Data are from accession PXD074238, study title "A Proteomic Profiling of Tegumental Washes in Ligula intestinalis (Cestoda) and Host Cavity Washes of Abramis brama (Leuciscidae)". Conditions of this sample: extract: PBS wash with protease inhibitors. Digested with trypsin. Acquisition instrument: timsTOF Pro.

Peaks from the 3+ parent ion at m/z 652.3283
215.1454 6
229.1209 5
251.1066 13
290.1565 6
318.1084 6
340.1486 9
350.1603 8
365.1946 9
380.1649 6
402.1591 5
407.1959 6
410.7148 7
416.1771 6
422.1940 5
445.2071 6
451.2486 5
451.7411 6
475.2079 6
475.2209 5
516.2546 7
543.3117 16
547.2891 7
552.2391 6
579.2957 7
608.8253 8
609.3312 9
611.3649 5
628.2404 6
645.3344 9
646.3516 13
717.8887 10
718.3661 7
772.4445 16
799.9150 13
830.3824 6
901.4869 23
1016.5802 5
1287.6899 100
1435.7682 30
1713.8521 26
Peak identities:
mz,ion
547.2891,y4
772.4445,y6 +KP
901.4869,y7 +E
451.2486,y7++
543.3117,y9++ +AL
608.8253,y10++ +M
1287.6899,y11 +A
717.8887,y12++ +F
340.1486,b3-H2O
609.3312,y10++ isotope
Proposed peptide: ELDYFAMALEKPQRPF
Confidence: 90%
Modifications: none | Error: -1.4 ppm | Matched intensity: 45% | Cleavages seen: 7 of 15 | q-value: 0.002 | Observed mass: 1953.963 Da | Termini: one end was not made by the enzyme | Residues the ladder does not order: E1-Y4, A8-L9, K11-P12, Q13-F16